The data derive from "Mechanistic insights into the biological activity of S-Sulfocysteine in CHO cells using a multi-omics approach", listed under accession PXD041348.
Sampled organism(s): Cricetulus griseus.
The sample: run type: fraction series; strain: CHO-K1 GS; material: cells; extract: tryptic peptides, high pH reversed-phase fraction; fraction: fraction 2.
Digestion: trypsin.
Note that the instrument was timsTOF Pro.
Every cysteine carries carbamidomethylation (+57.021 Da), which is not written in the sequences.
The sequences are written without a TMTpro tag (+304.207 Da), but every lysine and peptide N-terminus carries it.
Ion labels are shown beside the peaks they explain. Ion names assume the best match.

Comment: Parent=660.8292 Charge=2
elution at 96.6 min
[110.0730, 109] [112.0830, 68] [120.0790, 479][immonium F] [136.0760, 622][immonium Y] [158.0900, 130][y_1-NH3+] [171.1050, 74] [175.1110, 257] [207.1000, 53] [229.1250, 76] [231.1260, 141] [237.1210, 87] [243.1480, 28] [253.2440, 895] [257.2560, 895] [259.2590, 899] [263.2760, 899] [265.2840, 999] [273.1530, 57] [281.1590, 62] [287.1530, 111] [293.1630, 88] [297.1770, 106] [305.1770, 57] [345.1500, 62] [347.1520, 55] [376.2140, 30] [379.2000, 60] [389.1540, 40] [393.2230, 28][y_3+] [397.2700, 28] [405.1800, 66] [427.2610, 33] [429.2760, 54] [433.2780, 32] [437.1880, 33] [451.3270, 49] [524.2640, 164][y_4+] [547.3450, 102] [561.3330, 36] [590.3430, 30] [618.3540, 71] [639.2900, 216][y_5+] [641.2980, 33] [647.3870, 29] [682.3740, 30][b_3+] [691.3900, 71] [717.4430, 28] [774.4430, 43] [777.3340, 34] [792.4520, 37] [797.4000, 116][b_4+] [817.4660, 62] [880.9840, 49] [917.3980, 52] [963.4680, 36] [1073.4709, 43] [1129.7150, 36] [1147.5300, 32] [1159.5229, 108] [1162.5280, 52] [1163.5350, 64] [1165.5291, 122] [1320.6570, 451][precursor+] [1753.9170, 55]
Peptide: VYDDMAFR
Confidence in the match: 0.98
Modified residues: only the fixed ones; Chemical formula: C53[13C]7H90N12[15N]2O17S; Calculated mass: 1319.6505 Da; Precursor mass error: -5.0 ppm; Bonds covered: 3 of 7; Neutral mass: 1319.644 Da; Order taken from the database: V1-D3, A6-R8